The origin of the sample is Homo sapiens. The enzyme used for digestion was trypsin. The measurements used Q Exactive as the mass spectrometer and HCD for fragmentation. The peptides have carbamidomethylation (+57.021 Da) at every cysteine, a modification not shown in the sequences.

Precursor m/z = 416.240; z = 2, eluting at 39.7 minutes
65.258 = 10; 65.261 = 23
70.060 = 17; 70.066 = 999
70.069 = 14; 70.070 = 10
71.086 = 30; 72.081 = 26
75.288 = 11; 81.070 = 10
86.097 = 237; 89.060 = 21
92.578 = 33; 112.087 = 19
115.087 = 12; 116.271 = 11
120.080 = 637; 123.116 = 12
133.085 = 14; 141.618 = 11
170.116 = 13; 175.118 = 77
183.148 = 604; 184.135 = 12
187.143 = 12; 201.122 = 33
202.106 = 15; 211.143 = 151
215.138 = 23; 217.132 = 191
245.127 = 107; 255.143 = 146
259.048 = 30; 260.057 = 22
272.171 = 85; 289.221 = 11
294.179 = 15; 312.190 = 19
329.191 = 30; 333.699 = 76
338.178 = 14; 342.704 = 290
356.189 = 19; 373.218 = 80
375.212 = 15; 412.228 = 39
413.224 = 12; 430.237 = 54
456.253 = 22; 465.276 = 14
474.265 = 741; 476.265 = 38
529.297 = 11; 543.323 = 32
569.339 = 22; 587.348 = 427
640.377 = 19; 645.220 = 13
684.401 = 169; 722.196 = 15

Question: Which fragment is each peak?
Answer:
ion	m/z
y1 +R	175.118
y2 +P	272.171
y3 +T	373.218
y4 +T	474.265
y5 +I	587.348
y5++	294.179
y6 +P	684.401
y6++	342.704
b2 +FP	245.127
y2-NH3	255.143
y3-NH3	356.189
y4-H2O	456.253
y5-H2O	569.339
y6-H2O++	333.699
a2	217.132
internal-PI-CO	183.148
internal-IT-CO	187.143
internal-PI	211.143
internal-IT	215.138
internal-PIT	312.190
imm. P	70.066
imm. L/I	86.097
imm. R-NH3	112.087
imm. F	120.080

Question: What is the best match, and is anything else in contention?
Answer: FPITTPR 99%

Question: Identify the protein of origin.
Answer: Hyaluronan and proteoglycan link protein 2 (HAPLN2, Q9GZV7), residues 302 to 308.